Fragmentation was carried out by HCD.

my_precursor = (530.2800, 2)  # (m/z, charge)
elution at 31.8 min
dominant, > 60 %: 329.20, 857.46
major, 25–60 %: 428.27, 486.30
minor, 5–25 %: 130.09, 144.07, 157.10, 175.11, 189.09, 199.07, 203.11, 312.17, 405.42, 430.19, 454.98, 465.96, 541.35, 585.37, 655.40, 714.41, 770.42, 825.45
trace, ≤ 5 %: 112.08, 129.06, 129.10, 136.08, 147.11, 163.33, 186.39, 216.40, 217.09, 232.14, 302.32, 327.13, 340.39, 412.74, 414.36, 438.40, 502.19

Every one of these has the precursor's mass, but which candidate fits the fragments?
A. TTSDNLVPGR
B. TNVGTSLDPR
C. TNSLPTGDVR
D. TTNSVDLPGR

Pick A, TTSDNLVPGR. Matched fragment ions of the b and y series: 8 for A, 0 for B, 0 for C and 4 for D.

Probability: 99%
Peaks accounted for:
- a2, 175.11
- internal TS, 189.09
- b2, 203.11
- y2, 232.14
- y3-NH3, 312.17
- y3, 329.20
- y4, 428.27
- b5-NH3, 502.19
- y5, 541.35
- y6, 655.40
- y7, 770.42
- y8, 857.46